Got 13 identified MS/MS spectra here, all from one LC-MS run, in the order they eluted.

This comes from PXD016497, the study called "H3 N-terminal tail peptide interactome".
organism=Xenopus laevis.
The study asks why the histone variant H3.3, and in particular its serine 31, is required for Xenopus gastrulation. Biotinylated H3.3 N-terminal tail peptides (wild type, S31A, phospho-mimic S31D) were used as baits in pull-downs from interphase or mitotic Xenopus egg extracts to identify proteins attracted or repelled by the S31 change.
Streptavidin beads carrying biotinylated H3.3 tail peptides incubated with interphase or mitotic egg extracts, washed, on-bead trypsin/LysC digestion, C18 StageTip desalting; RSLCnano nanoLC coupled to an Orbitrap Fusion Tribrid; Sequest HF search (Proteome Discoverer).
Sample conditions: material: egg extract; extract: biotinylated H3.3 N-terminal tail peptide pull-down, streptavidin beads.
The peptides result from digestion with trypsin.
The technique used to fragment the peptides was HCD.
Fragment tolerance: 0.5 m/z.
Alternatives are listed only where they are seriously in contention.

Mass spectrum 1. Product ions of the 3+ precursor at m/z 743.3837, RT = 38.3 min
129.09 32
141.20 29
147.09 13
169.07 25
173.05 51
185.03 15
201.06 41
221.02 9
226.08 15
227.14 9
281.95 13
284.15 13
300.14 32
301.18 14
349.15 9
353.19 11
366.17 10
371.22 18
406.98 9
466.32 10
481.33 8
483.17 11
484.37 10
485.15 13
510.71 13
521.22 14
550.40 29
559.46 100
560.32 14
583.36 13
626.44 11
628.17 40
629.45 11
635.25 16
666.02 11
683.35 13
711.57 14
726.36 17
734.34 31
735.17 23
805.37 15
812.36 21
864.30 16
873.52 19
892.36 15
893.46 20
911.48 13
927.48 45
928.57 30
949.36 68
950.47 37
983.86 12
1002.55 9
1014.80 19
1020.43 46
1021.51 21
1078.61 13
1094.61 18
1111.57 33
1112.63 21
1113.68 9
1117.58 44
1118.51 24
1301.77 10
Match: SLVALKAEDPSPAGSAVNTASDK
Assignment confidence: 0.99
Alternative assignments: none
PTMs: none
Calculated monoisotopic mass: 2227.1332 Da
Share of listed intensity explained: 65%
Bond coverage: 17 of 22
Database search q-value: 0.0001
Stretches of unproven order: S1-L2, L5-A7, P10-S11, T19-A20
What each peak is: 559.46 -> y12^2+, 949.36 -> y10, 173.05 -> a2, 1020.43 -> y11, 927.48 -> b9, 1117.58 -> y12, 201.06 -> b2, 950.47 -> y10 13C, 1111.57 -> b11, 129.09 -> y1-H2O, 300.14 -> b3, 734.34 -> y7, 928.57 -> b9 13C, 550.40 -> y12-H2O^2+, 1118.51 -> y12 13C, 1021.51 -> y11 13C, 812.36 -> b8, 1112.63 -> b11 13C, 1014.80 -> y21^2+, 371.22 -> b4, 635.25 -> y6, 892.36 -> y9, 805.37 -> y8, 521.22 -> y5, 147.09 -> y1, 510.71 -> y11^2+, 683.35 -> b7, 983.86 -> b21^2+, 353.19 -> b4-H2O, 466.32 -> b5-H2O or y10-H2O^2+, 349.15 -> y3, 406.98 -> b8^2+

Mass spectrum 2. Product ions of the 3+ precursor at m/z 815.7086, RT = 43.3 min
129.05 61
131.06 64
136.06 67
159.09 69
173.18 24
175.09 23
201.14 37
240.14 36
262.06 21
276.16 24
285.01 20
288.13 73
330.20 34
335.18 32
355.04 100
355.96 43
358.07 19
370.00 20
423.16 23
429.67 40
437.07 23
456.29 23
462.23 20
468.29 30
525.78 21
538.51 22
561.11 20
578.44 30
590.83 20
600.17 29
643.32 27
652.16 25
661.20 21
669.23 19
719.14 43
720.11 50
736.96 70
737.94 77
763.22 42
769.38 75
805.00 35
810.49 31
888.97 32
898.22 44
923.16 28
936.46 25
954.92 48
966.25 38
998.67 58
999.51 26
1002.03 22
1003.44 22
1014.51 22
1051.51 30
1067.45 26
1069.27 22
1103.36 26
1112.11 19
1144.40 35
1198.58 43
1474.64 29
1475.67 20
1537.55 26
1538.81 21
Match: SAEYSIEKPMEIMDQDKQM[Oxidation]R
Assignment confidence: 0.90
Alternative assignments: SAEYSIEKPMEIM[Oxidation]DQDKQMR (0.05)
The site of the modification is ambiguous.
PTMs: oxidation on M19
Calculated monoisotopic mass: 2444.1022 Da
Share of listed intensity explained: 35%
Bond coverage: 11 of 19
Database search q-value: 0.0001
Stretches of unproven order: S1-A2, Y4-S5, E7-K8, P9-E11, D14-D16, Q18-M19
What each peak is (first sequence): 769.38 -> y12^2+, 288.13 -> b3, 159.09 -> b2, 136.06 -> imm. Y, 131.06 -> a2, 998.67 -> b17^2+, 720.11 -> y17^3+, 954.92 -> y15^2+, 898.22 -> y14^2+, 763.22 -> y18^3+, 1144.40 -> y18^2+, 578.44 -> y4, 1537.55 -> y12, 1067.45 -> y8, 936.46 -> y7, 423.16 -> a4, 175.09 -> y1, 590.83 -> y9^2+

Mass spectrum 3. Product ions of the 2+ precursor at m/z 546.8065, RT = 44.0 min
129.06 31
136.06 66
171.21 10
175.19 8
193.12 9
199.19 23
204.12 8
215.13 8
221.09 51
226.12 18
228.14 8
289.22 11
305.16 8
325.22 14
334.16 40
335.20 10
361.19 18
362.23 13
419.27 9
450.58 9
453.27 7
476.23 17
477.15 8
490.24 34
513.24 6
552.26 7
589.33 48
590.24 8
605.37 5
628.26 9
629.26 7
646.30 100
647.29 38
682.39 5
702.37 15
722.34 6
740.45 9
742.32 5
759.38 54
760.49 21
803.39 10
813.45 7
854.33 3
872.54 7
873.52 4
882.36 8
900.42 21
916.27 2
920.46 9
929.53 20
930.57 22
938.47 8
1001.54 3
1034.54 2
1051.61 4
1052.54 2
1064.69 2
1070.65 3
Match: YGLIGLNGTGK
Assignment confidence: 0.99
Alternative assignments: none
PTMs: none
Calculated monoisotopic mass: 1091.5975 Da
Share of listed intensity explained: 53%
Bond coverage: 9 of 10
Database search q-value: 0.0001
Stretches of unproven order: G10-K11
What each peak is: 646.30 -> y7, 759.38 -> y8, 221.09 -> b2, 589.33 -> y6, 334.16 -> b3, 647.29 -> y7 13C, 129.06 -> y1-H2O, 760.49 -> y8 13C, 929.53 -> y10, 476.23 -> y5, 362.23 -> y4, 419.27 -> a4, 628.26 -> y7-H2O, 193.12 -> a2, 590.24 -> y6 13C, 204.12 -> y2, 305.16 -> y3, 742.32 -> y8-NH3

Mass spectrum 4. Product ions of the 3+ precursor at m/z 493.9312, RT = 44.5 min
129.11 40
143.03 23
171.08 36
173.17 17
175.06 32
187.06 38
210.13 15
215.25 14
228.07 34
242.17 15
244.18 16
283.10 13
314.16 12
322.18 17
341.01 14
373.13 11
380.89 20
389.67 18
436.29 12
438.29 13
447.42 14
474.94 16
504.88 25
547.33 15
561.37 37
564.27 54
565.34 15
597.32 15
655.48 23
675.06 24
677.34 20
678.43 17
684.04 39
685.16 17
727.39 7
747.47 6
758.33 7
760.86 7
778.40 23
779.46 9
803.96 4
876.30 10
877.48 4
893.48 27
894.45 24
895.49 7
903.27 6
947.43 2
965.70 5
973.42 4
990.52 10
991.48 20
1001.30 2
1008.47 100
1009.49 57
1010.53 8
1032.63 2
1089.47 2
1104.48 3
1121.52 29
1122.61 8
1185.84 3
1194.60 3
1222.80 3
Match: IGSTIDDTINKFR
Assignment confidence: 0.99
Alternative assignments: none
PTMs: none
Calculated monoisotopic mass: 1478.7729 Da
Share of listed intensity explained: 59%
Bond coverage: 10 of 12
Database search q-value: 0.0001
Stretches of unproven order: S3-T4, N10-K11
What each peak is: 1008.47 -> y8, 1009.49 -> y8 13C, 564.27 -> y4, 684.04 -> y12^2+, 561.37 -> y9^2+, 171.08 -> b2, 175.06 -> y1, 1121.52 -> y9, 893.48 -> y7, 504.88 -> y8^2+, 655.48 -> y11^2+, 143.03 -> a2, 778.40 -> y6, 380.89 -> y6-H2O^2+, 677.34 -> y5, 991.48 -> y8-NH3, 389.67 -> y6^2+, 322.18 -> y2, 565.34 -> y4 13C, 547.33 -> y4-NH3, 447.42 -> y7^2+, 438.29 -> y7-H2O^2+, 779.46 -> y6 13C, 1122.61 -> y9 13C, 1104.48 -> y9-NH3

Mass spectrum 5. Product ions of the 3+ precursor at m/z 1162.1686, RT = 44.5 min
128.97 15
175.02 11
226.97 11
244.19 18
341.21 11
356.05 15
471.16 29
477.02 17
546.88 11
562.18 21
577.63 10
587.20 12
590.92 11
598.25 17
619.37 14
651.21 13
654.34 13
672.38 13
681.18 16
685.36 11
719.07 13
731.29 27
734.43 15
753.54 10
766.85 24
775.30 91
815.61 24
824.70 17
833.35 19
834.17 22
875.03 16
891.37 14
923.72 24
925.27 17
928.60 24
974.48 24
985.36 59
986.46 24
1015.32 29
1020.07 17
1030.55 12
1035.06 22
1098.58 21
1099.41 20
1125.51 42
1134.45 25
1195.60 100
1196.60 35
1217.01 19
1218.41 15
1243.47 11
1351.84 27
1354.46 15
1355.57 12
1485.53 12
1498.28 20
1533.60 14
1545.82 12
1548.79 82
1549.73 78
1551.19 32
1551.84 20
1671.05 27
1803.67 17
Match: AGEEKTDSGVETQNSDGNPEEDPLGPNTYYDR
Assignment confidence: 0.99
Alternative assignments: none
PTMs: none
Calculated monoisotopic mass: 3483.4822 Da
Share of listed intensity explained: 25%
Bond coverage: 11 of 31
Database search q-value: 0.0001
Source protein: Protein LSM14 homolog B-B (lsm14b-b, Q498K9)
Species: Xenopus laevis
Stretches of unproven order: A1-G2, E3-K5, T6-D7, S8-V10, E11-N14, D16-N18, P19-D22, G25-D31
What each peak is: 1195.60 -> y10, 985.36 -> y8, 1196.60 -> y10 13C, 731.29 -> b7, 974.48 -> b10, 986.46 -> y8 13C, 1098.58 -> y9, 833.35 -> y14^2+, 1020.07 -> y18^2+, 128.97 -> b2, 1533.60 -> b15, 1485.53 -> y27^2+, 175.02 -> y1

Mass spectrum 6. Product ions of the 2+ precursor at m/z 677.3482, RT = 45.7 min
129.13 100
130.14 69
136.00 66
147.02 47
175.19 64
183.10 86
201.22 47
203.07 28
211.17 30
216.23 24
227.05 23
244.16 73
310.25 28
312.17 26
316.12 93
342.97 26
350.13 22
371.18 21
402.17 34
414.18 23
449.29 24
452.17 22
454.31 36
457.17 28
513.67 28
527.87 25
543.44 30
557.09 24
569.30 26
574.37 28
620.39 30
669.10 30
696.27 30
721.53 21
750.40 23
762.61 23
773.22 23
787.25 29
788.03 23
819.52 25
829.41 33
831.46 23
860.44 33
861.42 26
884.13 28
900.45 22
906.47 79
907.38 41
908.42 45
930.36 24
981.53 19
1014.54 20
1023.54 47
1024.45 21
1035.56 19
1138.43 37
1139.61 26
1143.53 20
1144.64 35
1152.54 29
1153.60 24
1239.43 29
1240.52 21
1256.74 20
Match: PLENLDEEGLPK
Assignment confidence: 0.99
Alternative assignments: none
PTMs: none
Calculated monoisotopic mass: 1352.6824 Da
Share of listed intensity explained: 26%
Bond coverage: 9 of 11
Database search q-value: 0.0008
Stretches of unproven order: D6-E7, G9-L10
What each peak is: 129.13 -> y1-H2O, 183.10 -> a2, 244.16 -> y2, 147.02 -> y1, 454.31 -> b4, 543.44 -> y5, 211.17 -> b2, 787.25 -> y7, 312.17 -> a3, 414.18 -> y4, 900.45 -> y8, 1143.53 -> y10, 1256.74 -> y11, 1014.54 -> y9

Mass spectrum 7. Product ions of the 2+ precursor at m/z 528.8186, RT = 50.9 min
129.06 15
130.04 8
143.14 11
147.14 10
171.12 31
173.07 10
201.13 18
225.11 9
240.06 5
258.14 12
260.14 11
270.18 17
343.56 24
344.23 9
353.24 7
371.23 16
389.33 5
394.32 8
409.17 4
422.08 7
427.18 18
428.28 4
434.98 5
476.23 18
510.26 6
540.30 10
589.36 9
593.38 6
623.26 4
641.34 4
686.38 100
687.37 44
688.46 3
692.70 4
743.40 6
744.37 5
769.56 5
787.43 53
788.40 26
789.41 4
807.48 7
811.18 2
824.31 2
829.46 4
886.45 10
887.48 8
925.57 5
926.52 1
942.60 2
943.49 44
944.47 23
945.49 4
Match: LGVTPLSELK
Assignment confidence: 0.99
Alternative assignments: none
PTMs: none
Calculated monoisotopic mass: 1055.6227 Da
Share of listed intensity explained: 68%
Bond coverage: 9 of 9
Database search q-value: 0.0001
Stretches of unproven order: none
What each peak is: 686.38 -> y6, 787.43 -> y7, 687.37 -> y6 13C, 943.49 -> y9, 171.12 -> b2, 788.40 -> y7 13C, 944.47 -> y9 13C, 476.23 -> y4, 270.18 -> b3, 371.23 -> b4, 129.06 -> y1-H2O, 143.14 -> a2, 260.14 -> y2, 886.45 -> y8, 147.14 -> y1, 589.36 -> y5, 394.32 -> y7^2+, 353.24 -> b4-H2O, 925.57 -> y9-H2O, 389.33 -> y3

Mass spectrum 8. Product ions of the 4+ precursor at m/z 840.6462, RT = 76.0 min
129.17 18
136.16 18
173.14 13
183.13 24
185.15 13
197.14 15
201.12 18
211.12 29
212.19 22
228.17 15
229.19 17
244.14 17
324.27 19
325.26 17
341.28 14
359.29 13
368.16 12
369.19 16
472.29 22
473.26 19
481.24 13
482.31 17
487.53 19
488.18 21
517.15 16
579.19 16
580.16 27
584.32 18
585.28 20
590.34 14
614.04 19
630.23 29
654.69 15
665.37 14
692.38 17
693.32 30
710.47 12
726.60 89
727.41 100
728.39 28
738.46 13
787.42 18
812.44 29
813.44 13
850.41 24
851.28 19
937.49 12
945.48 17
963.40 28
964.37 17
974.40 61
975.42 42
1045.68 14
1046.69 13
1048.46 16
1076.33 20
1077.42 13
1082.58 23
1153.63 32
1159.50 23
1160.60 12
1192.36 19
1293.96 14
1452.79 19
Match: RDNSDFDLLTVSETANEPPQDEVNSLNSPR
Assignment confidence: 0.90
Alternative assignments: none
PTMs: none
Calculated monoisotopic mass: 3358.5549 Da
Share of listed intensity explained: 19%
Bond coverage: 5 of 29
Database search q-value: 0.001
Source protein: Eukaryotic translation initiation factor 3 subunit D (eif3d, Q7ZTM9)
Species: Xenopus laevis
Stretches of unproven order: R1-D7, L9-E17, P18-V23, N24-N27, S28-R30
What each peak is: 963.40 -> b8, 850.41 -> b7, 1159.50 -> b10-H2O, 1452.79 -> y13, 473.26 -> y4 or b4, 129.17 -> a1, 787.42 -> y7, 244.14 -> a2, 964.37 -> b8 13C, 945.48 -> b8-H2O or b17-H2O^2+, 482.31 -> b8^2+, 369.19 -> b3-NH3, 359.29 -> y3, 1160.60 -> b10-H2O 13C, 368.16 -> b3-H2O or b6^2+

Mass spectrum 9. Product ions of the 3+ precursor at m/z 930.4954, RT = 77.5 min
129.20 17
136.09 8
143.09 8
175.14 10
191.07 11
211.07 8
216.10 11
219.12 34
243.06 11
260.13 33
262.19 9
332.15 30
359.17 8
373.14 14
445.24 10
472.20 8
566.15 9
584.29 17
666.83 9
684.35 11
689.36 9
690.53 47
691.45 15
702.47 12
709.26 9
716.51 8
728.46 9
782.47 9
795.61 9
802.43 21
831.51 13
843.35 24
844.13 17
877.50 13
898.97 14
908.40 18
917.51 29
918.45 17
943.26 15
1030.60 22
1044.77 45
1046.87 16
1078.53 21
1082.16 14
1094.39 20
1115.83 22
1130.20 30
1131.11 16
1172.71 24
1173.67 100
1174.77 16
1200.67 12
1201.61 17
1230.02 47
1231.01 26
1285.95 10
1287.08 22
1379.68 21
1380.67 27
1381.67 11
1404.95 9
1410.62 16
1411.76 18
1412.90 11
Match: SMLLSAVGGREVPIPDHIDIYHLTR
Assignment confidence: 0.99
Alternative assignments: none
PTMs: none
Calculated monoisotopic mass: 2788.4694 Da
Share of listed intensity explained: 40%
Bond coverage: 14 of 24
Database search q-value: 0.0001
Stretches of unproven order: S1-M2, S5-A6, G8-V12, P13-I14, P15-D16, Y21-H22, L23-T24
What each peak is: 690.53 -> y11^2+, 1230.02 -> y22^2+, 1044.77 -> y18^2+, 219.12 -> b2, 332.15 -> b3, 917.51 -> y7, 1030.60 -> y8, 1379.68 -> y11, 802.43 -> y6, 1094.39 -> y19^2+, 1201.61 -> b22^2+, 584.29 -> y9^2+, 918.45 -> y7 13C, 1200.67 -> b12, 702.47 -> b7, 684.35 -> b7-H2O, 191.07 -> a2, 445.24 -> b4, 175.14 -> y1, 795.61 -> y13^2+, 782.47 -> y21^3+, 689.36 -> y5, 136.09 -> imm. Y

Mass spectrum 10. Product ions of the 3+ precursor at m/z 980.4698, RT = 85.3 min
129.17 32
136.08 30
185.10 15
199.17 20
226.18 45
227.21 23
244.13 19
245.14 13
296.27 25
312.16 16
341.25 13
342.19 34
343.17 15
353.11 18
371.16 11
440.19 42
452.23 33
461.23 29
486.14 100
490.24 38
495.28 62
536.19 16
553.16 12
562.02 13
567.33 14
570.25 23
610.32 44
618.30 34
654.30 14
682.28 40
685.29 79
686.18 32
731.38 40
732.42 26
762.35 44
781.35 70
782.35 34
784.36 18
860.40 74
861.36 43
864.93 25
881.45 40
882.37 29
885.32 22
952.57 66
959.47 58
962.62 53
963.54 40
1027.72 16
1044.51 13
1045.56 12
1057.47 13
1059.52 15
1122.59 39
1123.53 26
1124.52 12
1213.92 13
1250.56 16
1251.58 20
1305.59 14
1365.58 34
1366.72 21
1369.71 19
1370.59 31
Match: LLKDYEPQPEDFVDQYVELQGEER
Assignment confidence: 0.99
Alternative assignments: none
PTMs: none
Calculated monoisotopic mass: 2938.3872 Da
Share of listed intensity explained: 27%
Bond coverage: 9 of 23
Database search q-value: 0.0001
Stretches of unproven order: L1-E6, P7-V13, G21-R24
What each peak is: 860.40 -> y7, 959.47 -> y8, 762.35 -> b6, 861.36 -> y7 13C, 731.38 -> y6, 1122.59 -> y9, 490.24 -> y4, 618.30 -> y5, 1365.58 -> y11, 136.08 -> imm. Y, 1123.53 -> y9 13C, 1366.72 -> y11 13C, 199.17 -> a2, 1250.56 -> y10, 562.02 -> y9^2+

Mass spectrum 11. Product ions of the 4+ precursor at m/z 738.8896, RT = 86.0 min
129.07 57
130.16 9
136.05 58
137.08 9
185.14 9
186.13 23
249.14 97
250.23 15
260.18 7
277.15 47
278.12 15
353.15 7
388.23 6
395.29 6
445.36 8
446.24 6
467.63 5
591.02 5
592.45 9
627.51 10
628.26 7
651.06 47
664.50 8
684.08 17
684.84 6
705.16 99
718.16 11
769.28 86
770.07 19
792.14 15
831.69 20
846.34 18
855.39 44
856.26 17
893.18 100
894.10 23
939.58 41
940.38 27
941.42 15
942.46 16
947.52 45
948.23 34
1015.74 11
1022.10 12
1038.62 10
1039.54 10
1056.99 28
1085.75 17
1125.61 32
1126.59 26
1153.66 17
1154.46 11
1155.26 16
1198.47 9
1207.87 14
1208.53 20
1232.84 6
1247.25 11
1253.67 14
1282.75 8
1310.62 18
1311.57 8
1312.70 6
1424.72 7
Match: IYIASVHQDLSDEDIKSVFEAFGKIK
Assignment confidence: 0.99
Alternative assignments: none
PTMs: none
Calculated monoisotopic mass: 2951.5280 Da
Share of listed intensity explained: 46%
Bond coverage: 14 of 25
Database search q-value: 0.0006
Stretches of unproven order: S5-V6, H7-D14, F19-A21, I25-K26
What each peak is: 893.18 -> y24^3+, 249.14 -> a2, 136.05 -> imm. Y, 129.07 -> y1-H2O, 277.15 -> b2, 947.52 -> y25^3+, 855.39 -> y23^3+, 939.58 -> y8, 1125.61 -> y10, 1126.59 -> y10 13C, 831.69 -> y22^3+, 1153.66 -> y20^2+, 684.08 -> y12^2+, 1253.67 -> y11, 1038.62 -> y9, 627.51 -> y11^2+, 592.45 -> y5, 445.36 -> y4, 260.18 -> y2, 388.23 -> y3

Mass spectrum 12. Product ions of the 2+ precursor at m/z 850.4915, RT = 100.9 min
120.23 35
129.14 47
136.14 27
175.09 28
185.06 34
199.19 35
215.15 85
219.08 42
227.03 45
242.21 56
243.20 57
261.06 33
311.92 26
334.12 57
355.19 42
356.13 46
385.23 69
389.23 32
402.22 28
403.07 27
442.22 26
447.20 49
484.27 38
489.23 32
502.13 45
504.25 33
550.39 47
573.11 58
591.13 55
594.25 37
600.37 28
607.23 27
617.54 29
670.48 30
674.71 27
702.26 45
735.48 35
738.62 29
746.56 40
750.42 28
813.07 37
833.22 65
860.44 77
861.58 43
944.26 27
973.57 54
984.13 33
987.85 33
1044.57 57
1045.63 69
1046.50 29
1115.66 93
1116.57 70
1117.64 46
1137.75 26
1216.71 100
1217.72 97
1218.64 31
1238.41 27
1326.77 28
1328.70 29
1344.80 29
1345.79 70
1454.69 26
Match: ELIQTAAINFLTPLR
Assignment confidence: 0.99
Alternative assignments: none
PTMs: none
Calculated monoisotopic mass: 1698.9669 Da
Share of listed intensity explained: 38%
Bond coverage: 10 of 14
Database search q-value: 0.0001
Source protein: Endophilin-B1 (sh3glb1.S, A0A8J1N0I5)
Species: Xenopus laevis
Stretches of unproven order: E1-L2, F10-T12, P13-L14
What each peak is: 1216.71 -> y11, 1217.72 -> y11 13C, 1115.66 -> y10, 215.15 -> a2, 860.44 -> y7, 1116.57 -> y10 13C, 385.23 -> y3, 243.20 -> b2, 1044.57 -> y9, 973.57 -> y8, 356.13 -> b3, 861.58 -> y7 13C, 746.56 -> y6, 484.27 -> b4, 120.23 -> imm. F, 1344.80 -> y12, 175.09 -> y1, 1326.77 -> y12-H2O

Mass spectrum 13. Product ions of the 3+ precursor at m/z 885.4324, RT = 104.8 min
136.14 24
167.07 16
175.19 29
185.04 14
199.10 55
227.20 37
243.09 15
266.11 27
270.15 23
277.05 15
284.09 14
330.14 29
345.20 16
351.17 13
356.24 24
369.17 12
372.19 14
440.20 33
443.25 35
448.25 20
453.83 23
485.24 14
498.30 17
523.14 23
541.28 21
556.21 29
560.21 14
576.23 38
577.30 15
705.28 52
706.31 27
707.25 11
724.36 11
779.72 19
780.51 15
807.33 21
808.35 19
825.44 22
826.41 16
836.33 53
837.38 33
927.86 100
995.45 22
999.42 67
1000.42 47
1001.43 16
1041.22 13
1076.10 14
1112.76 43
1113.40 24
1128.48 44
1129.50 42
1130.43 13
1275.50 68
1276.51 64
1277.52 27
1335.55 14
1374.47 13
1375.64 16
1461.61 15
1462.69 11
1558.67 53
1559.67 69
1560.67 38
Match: IIEEAPATVATPSVFEYMEQCAVR
Assignment confidence: 0.99
Alternative assignments: none
PTMs: none
Calculated monoisotopic mass: 2653.2768 Da
Share of listed intensity explained: 53%
Bond coverage: 19 of 23
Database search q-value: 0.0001
Source protein: acetyl-CoA carboxylase (LOC108715603, A0A1L8HZX3)
Species: Xenopus laevis
Stretches of unproven order: P6-A7, V9-A10, A22-V23
What each peak is: 1275.50 -> y10, 999.42 -> y8, 1276.51 -> y10 13C, 199.10 -> a2, 1558.67 -> y13, 836.33 -> y7, 705.28 -> y6, 1000.42 -> y8 13C, 1128.48 -> y9, 576.23 -> y5, 227.20 -> b2, 837.38 -> y7 13C, 175.19 -> y1, 556.21 -> b5, 136.14 -> imm. Y, 356.24 -> b3, 825.44 -> b8, 995.45 -> b10, 807.33 -> b8-H2O, 448.25 -> y4, 779.72 -> y13^2+, 498.30 -> b10^2+, 345.20 -> y3, 577.30 -> y5 13C, 1461.61 -> y12, 243.09 -> b4^2+, 485.24 -> b4, 1374.47 -> y11, 1462.69 -> y12 13C, 724.36 -> b7